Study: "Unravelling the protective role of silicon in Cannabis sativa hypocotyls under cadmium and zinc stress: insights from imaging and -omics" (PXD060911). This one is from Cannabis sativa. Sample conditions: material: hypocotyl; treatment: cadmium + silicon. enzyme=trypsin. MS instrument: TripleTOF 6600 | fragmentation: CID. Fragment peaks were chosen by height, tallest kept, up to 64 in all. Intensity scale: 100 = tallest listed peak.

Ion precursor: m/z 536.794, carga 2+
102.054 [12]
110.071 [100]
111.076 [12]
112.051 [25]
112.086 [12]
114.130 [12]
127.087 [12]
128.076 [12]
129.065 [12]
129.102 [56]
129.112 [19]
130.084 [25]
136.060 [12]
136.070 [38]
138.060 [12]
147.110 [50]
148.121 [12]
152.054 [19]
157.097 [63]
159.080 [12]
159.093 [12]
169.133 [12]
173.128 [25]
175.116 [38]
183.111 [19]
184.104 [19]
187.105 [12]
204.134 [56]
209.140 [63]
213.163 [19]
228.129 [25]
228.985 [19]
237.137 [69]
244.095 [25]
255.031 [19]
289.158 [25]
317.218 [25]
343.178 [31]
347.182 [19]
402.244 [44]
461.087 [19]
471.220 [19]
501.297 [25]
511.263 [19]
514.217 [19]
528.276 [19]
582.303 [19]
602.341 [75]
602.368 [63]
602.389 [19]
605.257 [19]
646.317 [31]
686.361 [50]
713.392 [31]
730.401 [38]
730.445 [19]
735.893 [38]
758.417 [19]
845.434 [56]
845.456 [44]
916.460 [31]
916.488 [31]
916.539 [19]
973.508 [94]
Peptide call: VGADQTVINR (almost certain)
Modifications: none | Elemental formula: C44H77N15O16 | Calculated monoisotopic mass: 1071.5673 Da | Intensity explained: 29% | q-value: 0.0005 | Order not fixed by the main ion series: D4-Q5, T6-V7
Fragment annotation: 973.51 [y9]; 157.10 [b2]; 602.37 [y5]; 129.10 [a2]; 402.24 [y3]; 845.46 [y7]; 175.12 [y1]; 713.39 [y6-NH3]; 916.49 [y8]; 244.10 [internal-GAD]; 289.16 [y2]; 471.22 [b5]; 528.28 [prec-NH3++]; 112.09 [imm. R-NH3]